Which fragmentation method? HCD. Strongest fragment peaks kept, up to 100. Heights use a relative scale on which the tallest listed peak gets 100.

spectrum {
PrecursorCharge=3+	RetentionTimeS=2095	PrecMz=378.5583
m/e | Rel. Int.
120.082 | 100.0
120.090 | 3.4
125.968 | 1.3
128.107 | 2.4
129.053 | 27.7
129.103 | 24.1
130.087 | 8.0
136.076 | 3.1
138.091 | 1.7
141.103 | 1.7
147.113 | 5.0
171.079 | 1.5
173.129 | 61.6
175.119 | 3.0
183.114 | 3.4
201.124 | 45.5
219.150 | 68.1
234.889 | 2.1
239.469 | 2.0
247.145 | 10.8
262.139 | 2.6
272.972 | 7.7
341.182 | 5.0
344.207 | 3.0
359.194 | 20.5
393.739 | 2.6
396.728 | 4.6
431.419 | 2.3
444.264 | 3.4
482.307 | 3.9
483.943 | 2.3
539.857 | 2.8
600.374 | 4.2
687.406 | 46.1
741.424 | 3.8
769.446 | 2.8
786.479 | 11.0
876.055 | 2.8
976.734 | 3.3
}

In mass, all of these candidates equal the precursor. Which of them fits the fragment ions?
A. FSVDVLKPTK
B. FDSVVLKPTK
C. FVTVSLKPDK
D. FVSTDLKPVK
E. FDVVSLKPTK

C, which is FVTVSLKPDK.

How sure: 0.99
Peak assignments: 120.082 immonium F | 219.150 a2 | 173.129 int VT-CO | 687.406 y6 | 201.124 int VT | 129.103 y1-H2O | 359.194 y3 | 786.479 y7 | 247.145 b2 | 130.087 y1-NH3 | 147.113 y1 | 341.182 y3-H2O | 600.374 y5 | 444.264 y8 2+ | 183.114 int VT-H2O | 344.207 y6 2+ | 769.446 y7-NH3 | 393.739 y7 2+ | 262.139 y2